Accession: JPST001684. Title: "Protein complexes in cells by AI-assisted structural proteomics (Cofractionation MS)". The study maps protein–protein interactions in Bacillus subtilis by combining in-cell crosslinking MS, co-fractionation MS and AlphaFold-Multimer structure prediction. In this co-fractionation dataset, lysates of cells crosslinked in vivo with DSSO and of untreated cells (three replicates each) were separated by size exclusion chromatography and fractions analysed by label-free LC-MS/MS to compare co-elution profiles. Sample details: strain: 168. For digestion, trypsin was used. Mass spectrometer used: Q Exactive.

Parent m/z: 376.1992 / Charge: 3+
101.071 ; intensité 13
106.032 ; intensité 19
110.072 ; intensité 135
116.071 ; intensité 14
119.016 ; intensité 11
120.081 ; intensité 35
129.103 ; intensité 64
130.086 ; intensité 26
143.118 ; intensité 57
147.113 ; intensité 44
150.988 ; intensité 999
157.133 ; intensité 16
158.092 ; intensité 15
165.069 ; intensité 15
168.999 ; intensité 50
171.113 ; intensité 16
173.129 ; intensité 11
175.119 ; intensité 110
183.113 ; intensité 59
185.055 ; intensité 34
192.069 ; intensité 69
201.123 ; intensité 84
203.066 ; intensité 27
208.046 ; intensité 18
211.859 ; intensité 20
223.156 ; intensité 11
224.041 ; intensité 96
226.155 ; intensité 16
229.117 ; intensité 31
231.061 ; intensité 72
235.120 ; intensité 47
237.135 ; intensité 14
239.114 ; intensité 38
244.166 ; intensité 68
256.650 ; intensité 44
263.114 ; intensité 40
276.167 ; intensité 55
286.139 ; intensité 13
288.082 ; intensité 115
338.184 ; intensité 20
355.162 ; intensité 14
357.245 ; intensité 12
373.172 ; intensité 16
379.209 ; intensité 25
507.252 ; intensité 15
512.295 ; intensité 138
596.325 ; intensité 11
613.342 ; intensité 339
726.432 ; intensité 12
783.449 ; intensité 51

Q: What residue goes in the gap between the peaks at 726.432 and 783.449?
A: The spacing comes out at 57.017. That corresponds to glycine (G), residue mass 57.021.

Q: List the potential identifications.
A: {"LDDGITHVTR": "99%"}

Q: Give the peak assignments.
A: 110.072 is H immonium, 158.092 is y1-NH3, 175.119 is y1, 201.123 is a2, 229.117 is b2, 256.650 is y4(2+), 276.167 is y2, 286.139 is internal-DGI, 288.082 is internal-DDG, 338.184 is internal-THV, 507.252 is y9(2+), 512.295 is y4, 613.342 is y5, 726.432 is y6, 783.449 is y7

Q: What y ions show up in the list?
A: y1, y2, y4, y5, y6, y7 and y9.

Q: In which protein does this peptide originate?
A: Uncharacterized metallophosphoesterase YunD (yunD, O32133), residues 398 to 407.

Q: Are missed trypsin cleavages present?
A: None.